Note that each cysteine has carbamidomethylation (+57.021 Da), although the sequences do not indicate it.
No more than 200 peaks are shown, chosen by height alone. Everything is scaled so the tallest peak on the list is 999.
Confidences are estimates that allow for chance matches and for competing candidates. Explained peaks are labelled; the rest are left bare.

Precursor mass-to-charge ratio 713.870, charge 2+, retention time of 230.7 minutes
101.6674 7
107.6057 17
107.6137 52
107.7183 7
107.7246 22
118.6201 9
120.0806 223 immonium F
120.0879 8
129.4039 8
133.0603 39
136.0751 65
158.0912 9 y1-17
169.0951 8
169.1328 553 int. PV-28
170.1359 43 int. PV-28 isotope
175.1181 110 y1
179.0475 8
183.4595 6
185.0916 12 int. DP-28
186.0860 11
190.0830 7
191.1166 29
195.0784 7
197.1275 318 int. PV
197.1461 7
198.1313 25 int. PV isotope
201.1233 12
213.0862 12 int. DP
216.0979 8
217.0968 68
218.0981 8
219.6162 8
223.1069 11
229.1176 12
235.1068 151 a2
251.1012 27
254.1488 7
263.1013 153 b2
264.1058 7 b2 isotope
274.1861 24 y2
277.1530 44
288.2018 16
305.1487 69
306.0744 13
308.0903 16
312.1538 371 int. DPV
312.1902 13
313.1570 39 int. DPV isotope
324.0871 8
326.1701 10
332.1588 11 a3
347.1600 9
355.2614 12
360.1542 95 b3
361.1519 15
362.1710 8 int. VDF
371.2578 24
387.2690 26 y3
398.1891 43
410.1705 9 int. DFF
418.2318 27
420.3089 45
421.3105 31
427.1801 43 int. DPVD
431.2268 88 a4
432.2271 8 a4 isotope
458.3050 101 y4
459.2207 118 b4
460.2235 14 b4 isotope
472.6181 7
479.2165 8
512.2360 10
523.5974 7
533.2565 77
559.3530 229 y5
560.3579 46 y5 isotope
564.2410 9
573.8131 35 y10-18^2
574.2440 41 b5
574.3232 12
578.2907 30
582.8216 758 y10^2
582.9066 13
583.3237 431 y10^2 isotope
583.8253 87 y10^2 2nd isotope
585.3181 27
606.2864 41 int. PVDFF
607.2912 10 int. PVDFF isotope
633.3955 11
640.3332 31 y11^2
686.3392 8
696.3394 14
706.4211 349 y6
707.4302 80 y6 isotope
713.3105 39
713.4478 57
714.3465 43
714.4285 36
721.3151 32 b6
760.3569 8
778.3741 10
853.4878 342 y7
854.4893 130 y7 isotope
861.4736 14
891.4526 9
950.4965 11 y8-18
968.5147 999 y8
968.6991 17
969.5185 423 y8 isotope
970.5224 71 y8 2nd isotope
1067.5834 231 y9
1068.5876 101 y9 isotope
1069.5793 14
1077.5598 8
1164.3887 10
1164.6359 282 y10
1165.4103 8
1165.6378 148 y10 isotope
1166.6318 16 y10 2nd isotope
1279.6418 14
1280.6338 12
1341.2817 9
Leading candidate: FDPVDFFTALVR, 99%
Formula: C69H99N15O18
Matched intensity: 84%
Bond coverage: 11 of 11
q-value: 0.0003
Residues the ladder does not order: none

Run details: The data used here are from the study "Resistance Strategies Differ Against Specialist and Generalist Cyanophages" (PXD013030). Experimental condition: organism: Synechococcus; treatment: cyanophage infection. Digestion: trypsin. Fragmentation: HCD; instrument: Q Exactive.